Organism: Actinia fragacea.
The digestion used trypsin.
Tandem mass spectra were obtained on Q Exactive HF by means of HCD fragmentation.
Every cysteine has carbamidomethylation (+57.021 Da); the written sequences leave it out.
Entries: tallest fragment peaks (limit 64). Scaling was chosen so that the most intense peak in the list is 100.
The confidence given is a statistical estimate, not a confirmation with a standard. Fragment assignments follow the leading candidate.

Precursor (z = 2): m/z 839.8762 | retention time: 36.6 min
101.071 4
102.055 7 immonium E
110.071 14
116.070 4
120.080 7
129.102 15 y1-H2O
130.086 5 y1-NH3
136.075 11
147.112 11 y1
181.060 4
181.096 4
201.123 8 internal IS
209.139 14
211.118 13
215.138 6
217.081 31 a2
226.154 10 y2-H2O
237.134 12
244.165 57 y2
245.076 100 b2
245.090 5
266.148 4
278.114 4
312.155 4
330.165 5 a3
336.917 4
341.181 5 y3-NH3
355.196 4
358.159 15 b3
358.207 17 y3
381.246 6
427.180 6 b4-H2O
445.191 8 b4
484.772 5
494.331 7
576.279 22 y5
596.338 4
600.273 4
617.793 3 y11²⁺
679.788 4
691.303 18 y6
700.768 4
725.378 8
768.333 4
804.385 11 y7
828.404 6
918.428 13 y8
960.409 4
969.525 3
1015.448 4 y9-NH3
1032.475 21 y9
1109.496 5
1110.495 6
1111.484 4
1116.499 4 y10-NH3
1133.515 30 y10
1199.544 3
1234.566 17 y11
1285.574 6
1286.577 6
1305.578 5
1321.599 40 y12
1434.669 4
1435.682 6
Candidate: DEISTTNNLDSMNPK
Chance of being right: 0.90
Calculated mass: 1677.7516 Da
Error: -8.2 ppm
Cleavages seen: 12 of 14
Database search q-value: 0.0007
Protein match: Eukaryotic translation initiation factor 3 subunit J (LOC116301515, A0A6P8IIF1)
Neutral mass: 1677.738 Da